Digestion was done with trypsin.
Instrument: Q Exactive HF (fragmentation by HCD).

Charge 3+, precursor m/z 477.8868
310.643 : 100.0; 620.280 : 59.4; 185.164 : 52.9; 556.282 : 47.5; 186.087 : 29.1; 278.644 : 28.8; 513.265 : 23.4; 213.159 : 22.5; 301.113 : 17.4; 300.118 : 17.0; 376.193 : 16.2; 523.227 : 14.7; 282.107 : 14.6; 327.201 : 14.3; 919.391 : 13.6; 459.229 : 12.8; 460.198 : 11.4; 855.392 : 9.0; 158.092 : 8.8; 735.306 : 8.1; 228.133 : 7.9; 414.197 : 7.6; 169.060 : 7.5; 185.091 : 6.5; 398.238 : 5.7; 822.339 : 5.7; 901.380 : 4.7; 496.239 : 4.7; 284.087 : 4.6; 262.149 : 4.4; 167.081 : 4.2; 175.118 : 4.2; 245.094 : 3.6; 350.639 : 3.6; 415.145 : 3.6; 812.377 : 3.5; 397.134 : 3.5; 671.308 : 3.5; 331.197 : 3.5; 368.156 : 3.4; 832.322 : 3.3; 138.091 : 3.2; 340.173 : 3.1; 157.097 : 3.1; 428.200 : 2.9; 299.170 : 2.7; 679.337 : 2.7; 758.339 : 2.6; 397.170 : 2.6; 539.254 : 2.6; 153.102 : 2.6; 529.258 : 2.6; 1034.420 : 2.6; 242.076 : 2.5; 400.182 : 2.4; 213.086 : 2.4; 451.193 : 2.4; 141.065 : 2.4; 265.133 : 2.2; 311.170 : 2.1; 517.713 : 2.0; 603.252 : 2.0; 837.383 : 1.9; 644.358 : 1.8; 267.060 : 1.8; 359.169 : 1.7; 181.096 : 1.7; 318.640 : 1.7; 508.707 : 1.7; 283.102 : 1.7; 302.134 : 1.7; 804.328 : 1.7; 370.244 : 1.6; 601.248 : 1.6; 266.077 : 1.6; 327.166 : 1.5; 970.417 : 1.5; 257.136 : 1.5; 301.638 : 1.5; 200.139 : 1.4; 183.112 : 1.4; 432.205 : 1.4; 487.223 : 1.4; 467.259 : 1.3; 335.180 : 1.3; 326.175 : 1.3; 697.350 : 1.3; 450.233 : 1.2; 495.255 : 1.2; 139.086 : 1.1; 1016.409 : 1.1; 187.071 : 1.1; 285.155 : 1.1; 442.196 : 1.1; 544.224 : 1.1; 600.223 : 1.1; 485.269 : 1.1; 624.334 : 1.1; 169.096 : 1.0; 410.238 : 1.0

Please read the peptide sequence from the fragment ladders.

With m/z 477.8868 and charge 3+, the precursor has a neutral mass of 1430.639 Da.

y ions, from the C-terminus, starting at water plus a proton (19.018):
y1 175.118: +156.100 = R
y2 262.149: +87.031 = S
y3 376.193: +114.044 = N
y4 523.227: +147.034 = M(+15.99)
y5 620.280: +97.053 = P
y6 735.306: +115.026 = D
y7 822.339: +87.033 = S
y8 919.391: +97.052 = P
y9 1034.420: +115.029 = D
From the end of the y ladder to the whole peptide (MH+): 397.23 = an open gap

Here is the b series, read from the N-terminus and starting from a proton (1.007):
b2 213.159: +212.152 = a gap that could be L/I + V
b3 327.201: +114.042 = N
b4 398.238: +71.037 = A
b5 513.265: +115.027 = D
b7 697.350: +184.085 = a gap that could be P + S
b8 812.377: +115.027 = D

Result: [212.152 Da]NADPSDPM[Oxidation]NSR, incomplete where a mass is shown.

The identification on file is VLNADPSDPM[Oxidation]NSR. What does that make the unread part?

212.152: VL, 212.152 by calculation
Total: 1430.646 Da calculated, 1430.639 Da from the precursor.

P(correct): 99%
Marked peaks: 175.12 y1, 262.15 y2, 376.19 y3, 523.23 y4, 620.28 y5, 310.64 y5²⁺, 735.31 y6, 368.16 y6²⁺, 822.34 y7, 919.39 y8, 460.20 y8²⁺, 1034.42 y9, 517.71 y9²⁺, 213.16 b2, 327.20 b3, 398.24 b4, 513.27 b5, 697.35 b7, 812.38 b8, 158.09 y1-NH3, 359.17 y3-NH3, 459.23 y4-CH4SO, 556.28 y5-CH4SO, 603.25 y5-NH3, 278.64 y5-CH4SO²⁺, 301.64 y5-H2O²⁺, 302.13 y5-NH3²⁺, 671.31 y6-CH4SO, 758.34 y7-CH4SO, 804.33 y7-H2O, 855.39 y8-CH4SO, 901.38 y8-H2O, 428.20 y8-CH4SO²⁺, 451.19 y8-H2O²⁺, 970.42 y9-CH4SO, 1016.41 y9-H2O, 508.71 y9-H2O²⁺, 544.22 y10-H2O²⁺, 601.25 y11-H2O²⁺, 495.26 b5-H2O, 496.24 b5-NH3, 679.34 b7-H2O, 185.16 a2, 370.24 a4, 485.27 a5, 157.10 int. PS-CO, 167.08 int. PS-H2O, 185.09 int. PS, 186.09 int. NA, 187.07 int. AD, 200.14 int. LN-CO, 213.09 int. DP, 228.13 int. LN, 245.09 int. PM[Oxidation], 282.11 int. DPS-H2O, 299.17 int. LNA, 300.12 int. DPS, 301.11 int. NAD, 397.17 int. PSDP, 414.20 int. LNAD, 415.15 int. DPSD